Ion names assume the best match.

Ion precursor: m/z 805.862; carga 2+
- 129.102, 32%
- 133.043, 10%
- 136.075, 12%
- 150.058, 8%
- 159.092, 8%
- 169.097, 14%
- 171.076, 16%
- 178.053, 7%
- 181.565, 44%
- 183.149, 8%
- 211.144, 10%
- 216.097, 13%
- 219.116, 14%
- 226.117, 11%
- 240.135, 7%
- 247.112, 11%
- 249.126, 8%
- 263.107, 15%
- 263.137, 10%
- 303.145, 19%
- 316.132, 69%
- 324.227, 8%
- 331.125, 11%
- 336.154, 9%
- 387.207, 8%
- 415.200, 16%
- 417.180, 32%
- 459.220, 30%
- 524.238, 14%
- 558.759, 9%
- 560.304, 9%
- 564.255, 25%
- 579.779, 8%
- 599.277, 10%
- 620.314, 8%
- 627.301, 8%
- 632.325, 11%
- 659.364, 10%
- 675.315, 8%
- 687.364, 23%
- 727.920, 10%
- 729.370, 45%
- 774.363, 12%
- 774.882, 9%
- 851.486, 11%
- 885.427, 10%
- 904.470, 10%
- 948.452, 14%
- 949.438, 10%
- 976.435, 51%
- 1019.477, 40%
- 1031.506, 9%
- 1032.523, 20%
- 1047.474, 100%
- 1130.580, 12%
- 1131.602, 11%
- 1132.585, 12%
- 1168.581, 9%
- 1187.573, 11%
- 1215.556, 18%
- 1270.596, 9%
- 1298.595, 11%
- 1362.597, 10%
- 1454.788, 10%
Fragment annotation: imm C(cam) (133.043) | y1 (150.058) | int. APA (240.135) | y2 (249.126) | int. PAM(ox) (316.132) | b7-H2O^2+ (415.200) | b9^2+ (524.238) | y5 (564.255) | b11-H2O^2+ (599.277) | a6 (659.364) | b6 (687.364) | b8 (976.435) | a9 (1019.477) | b9 (1047.474) | a11 (1187.573) | b11 (1215.556) | b12-CH4SO (1298.595) | b12 (1362.597)
Ranking:
  ISRC(cam)AVC(cam)EAPAM(ox)VM, 0.90
Modified residues: carbamidomethylation on C4, carbamidomethylation on C7 and oxidation on M12; Molecular formula: C64H111N19O21S4; Calculated monoisotopic mass: 1609.7085 Da; Bond coverage: 6 of 13; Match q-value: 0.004; Source protein: Collagen alpha-1(IV) chain (COL4A1, P02462); Protein positions: 1545-1558; Organism: Homo sapiens; Observed mass: 1609.709 Da; Peptide ends: one end was not made by the enzyme; Order not shown by the fragments: I1-V6, C7-E8, P10-A11

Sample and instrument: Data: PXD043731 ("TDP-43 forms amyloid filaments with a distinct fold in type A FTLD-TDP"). Sample from Homo sapiens. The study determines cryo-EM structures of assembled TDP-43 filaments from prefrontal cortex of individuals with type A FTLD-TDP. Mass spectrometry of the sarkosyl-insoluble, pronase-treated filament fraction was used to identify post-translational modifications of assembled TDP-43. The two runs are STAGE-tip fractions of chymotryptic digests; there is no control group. Protease for the digest: chymotrypsin. The instrument in this experiment was Orbitrap Eclipse; ions were fragmented by HCD.